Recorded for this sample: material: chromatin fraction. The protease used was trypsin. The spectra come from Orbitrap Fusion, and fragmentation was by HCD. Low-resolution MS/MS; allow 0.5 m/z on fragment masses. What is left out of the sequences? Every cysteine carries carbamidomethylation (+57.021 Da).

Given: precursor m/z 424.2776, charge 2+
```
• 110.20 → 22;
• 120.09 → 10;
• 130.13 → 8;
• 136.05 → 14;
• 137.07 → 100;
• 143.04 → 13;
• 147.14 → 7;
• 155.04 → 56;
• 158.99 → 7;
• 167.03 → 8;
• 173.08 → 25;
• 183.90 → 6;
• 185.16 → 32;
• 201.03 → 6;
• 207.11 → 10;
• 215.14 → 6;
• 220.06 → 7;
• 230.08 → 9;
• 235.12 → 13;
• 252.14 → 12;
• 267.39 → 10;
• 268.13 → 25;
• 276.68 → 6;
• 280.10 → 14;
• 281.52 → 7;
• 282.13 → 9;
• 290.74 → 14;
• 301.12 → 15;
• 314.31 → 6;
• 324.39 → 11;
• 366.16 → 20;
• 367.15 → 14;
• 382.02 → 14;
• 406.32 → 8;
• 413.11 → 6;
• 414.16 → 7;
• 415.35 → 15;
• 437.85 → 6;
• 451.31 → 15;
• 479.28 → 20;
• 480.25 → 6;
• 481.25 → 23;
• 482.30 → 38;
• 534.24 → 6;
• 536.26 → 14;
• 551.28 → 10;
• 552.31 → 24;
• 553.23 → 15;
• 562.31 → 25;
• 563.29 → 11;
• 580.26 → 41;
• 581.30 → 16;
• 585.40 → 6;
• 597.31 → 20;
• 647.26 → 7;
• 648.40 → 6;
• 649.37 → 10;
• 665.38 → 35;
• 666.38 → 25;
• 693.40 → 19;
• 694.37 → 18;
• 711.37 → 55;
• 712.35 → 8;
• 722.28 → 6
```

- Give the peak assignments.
  155.04: y1, 268.13: y2, 481.25: y4, 280.10: b2, 580.26: b5, 693.40: b6, 137.07: y1-H2O, 551.28: y5-NH3, 562.31: b5-H2O, 252.14: a2, 552.31: a5, 367.15: b3 or y3, 415.35: prec-H2O++, 581.30: b5 isotope

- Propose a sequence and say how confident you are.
  R(+10)ISNVLK(+8)
Conf.: 99%